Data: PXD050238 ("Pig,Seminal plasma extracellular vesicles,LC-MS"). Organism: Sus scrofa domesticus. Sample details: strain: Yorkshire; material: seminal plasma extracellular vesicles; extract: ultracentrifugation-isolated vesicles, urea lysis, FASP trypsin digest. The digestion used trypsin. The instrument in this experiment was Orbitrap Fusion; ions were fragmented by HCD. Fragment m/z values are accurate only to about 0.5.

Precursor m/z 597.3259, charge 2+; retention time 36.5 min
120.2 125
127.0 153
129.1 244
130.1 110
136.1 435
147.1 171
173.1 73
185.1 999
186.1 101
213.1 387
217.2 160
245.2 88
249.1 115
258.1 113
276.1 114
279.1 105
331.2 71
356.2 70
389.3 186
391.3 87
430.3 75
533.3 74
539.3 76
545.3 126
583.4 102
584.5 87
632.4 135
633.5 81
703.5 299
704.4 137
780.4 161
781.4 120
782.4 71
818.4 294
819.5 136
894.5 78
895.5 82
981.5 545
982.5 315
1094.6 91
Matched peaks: {"y1 +K": 147.1, "y2 +E": 276.1, "y3 +L": 389.3, "y5 +GV": 545.3, "y6 +S": 632.4, "y7 +A": 703.5, "y8 +D": 818.4, "y9 +Y": 981.5, "y10 +L": 1094.6, "b2 +VL": 213.1, "y1-H2O": 129.1, "y2-H2O": 258.1, "a2": 185.1, "imm. Y": 136.1, "y7 iso1": 704.4, "y8 iso1": 819.5, "y9 iso1": 982.5}
Rank 1: VLYDASGVLEK
Confidence: almost certain
Mods: none
Formula: C54H88N12O18
Intensity explained: 68%
Bond coverage: 9 of 10
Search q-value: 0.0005
Order not fixed by the main ion series: G7-V8